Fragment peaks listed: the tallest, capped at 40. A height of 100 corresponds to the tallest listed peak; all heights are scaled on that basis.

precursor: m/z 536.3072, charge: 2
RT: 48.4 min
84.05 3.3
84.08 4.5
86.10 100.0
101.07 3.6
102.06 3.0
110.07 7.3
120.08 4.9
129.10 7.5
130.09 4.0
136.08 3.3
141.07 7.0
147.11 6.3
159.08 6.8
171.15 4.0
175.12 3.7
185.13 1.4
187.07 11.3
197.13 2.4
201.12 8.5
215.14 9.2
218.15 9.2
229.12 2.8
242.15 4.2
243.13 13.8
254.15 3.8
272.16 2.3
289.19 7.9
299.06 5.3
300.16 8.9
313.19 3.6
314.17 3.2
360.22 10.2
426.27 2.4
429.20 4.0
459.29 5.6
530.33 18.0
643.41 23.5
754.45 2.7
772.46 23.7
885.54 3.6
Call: ADIELAVAAAK
Chance of being right: 0.99
PTMs: none
Elemental formula: C47H82N12O16
Monoisotopic mass: 1070.5972 Da
Matched intensity: 87%
Cleavages seen: 9 of 10
Order not shown by the fragments: A1-D2
Explained peaks:
m/z 147.11: y1 +K
m/z 218.15: y2 +A
m/z 289.19: y3 +A
m/z 360.22: y4 +A
m/z 459.29: y5 +V
m/z 530.33: y6 +A
m/z 643.41: y7 +L
m/z 772.46: y8 +E
m/z 885.54: y9 +I
m/z 187.07: b2 +AD
m/z 300.16: b3 +I
m/z 429.20: b4 +E
m/z 129.10: y1-H2O
m/z 130.09: y1-NH3
m/z 201.12: y2-NH3
m/z 754.45: y8-H2O
m/z 159.08: a2
m/z 272.16: a3
m/z 185.13: LA internal
m/z 215.14: IE-CO internal
m/z 229.12: DI internal
m/z 242.15: AVA internal
m/z 243.13: IE internal
m/z 313.19: AVAA internal
m/z 314.17: ELA internal
m/z 84.05: Imm-E-H2O
m/z 84.08: Imm-K-NH3
m/z 86.10: Imm-L/I
m/z 102.06: Imm-E

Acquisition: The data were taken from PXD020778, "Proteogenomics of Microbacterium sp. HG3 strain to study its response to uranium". Origin (species): Microbacterium sp. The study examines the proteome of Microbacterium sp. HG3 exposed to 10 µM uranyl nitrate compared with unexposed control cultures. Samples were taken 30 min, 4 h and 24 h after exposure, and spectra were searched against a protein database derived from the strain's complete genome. Sample details: strain: HG3. The enzyme used for digestion was trypsin. The mass spectrometer was Q Exactive HF.